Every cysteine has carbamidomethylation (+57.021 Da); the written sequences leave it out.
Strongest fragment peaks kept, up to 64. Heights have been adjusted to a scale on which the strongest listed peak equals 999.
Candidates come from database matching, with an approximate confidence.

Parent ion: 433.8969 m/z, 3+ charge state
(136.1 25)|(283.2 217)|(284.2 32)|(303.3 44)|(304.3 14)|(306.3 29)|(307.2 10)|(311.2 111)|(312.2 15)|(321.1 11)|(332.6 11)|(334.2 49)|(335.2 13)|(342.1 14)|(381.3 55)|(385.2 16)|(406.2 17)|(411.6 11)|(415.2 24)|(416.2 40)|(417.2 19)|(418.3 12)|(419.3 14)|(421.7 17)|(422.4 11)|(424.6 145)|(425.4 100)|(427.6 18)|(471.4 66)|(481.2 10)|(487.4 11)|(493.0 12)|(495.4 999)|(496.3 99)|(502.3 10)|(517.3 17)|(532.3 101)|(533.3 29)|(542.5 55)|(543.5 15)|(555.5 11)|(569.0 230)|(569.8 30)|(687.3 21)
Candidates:
  YFLDMLVDKR (prob. 0.99)
Modifications: none
Precursor mass error: -0.3 ppm
Backbone bonds with an ion: 4 of 9
Explained peaks:
(136.1 25) unknown|(283.2 217) a2|(284.2 32) unknown|(303.3 44) y2|(304.3 14) unknown|(306.3 29) unknown|(307.2 10) unknown|(311.2 111) b2|(312.2 15) unknown|(321.1 11) unknown|(332.6 11) unknown|(334.2 49) unknown|(335.2 13) unknown|(342.1 14) unknown|(381.3 55) y6(2+)|(385.2 16) unknown|(406.2 17) unknown|(411.6 11) unknown|(415.2 24) unknown|(416.2 40) unknown|(417.2 19) unknown|(418.3 12) unknown|(419.3 14) unknown|(421.7 17) unknown|(422.4 11) unknown|(424.6 145) unknown|(425.4 100) unknown|(427.6 18) unknown|(471.4 66) unknown|(481.2 10) unknown|(487.4 11) unknown|(493.0 12) unknown|(495.4 999) y8(2+)|(496.3 99) unknown|(502.3 10) unknown|(517.3 17) unknown|(532.3 101) unknown|(533.3 29) unknown|(542.5 55) unknown|(543.5 15) unknown|(555.5 11) unknown|(569.0 230) y9(2+)|(569.8 30) unknown|(687.3 21) unknown

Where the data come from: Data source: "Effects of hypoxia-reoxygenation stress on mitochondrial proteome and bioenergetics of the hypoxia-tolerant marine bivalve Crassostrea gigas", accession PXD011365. The analysed material came from Magallana gigas. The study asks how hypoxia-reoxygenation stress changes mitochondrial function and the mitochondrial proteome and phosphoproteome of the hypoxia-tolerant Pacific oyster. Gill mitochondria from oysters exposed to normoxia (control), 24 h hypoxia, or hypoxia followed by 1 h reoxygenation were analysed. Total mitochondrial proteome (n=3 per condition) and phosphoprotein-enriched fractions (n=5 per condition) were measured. Sample details: material: gill mitochondria; extract: phosphoprotein-enriched mitochondrial proteins. The proteins had been digested by trypsin. MS2 resolution: low (0.5 m/z tolerance).